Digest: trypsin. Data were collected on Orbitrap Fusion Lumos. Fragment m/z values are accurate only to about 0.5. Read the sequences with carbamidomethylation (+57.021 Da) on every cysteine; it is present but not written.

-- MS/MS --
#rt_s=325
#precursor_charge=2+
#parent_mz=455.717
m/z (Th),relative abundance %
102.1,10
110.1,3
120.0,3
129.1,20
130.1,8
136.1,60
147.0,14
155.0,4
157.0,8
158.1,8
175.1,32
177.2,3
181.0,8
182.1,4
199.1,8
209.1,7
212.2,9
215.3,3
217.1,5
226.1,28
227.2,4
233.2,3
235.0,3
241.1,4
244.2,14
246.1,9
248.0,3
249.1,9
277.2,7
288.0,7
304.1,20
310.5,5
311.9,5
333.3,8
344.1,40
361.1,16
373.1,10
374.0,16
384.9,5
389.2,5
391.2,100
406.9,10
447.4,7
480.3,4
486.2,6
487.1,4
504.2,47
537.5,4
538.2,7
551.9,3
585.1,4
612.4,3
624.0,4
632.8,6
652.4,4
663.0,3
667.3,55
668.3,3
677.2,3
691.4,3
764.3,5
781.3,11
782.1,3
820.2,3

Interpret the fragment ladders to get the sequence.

Precursor at m/z 455.717 and 2+, hence neutral mass 909.419 Da.

y series, C-terminal residue first, counted from water plus a proton (19.018):
y1 175.1: +156.1 = R
y2 304.1: +129.0 = E
y3 391.2: +87.1 = S
y4 504.2: +113.0 = L/I
y5 667.3: +163.1 = Y
y6 781.3: +114.0 = N
From the last y ion to the intact peptide (MH+): 129.1 = E

Calculated mass 909.419 Da; matched peptide ENYLSER. The masses do not tell L from I, so that choice is not read from the ladders.

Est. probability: 99%
Labelled peaks:
a1 102.1
immonium Y 136.1
y1 175.1
b2-18 226.1
b2 244.2
y2 304.1
y3-18 373.1
y3 391.2
y4-18 486.2
y4 504.2
y5 667.3
y5 13C 668.3
y6-17 764.3
y6 781.3
y6 13C 782.1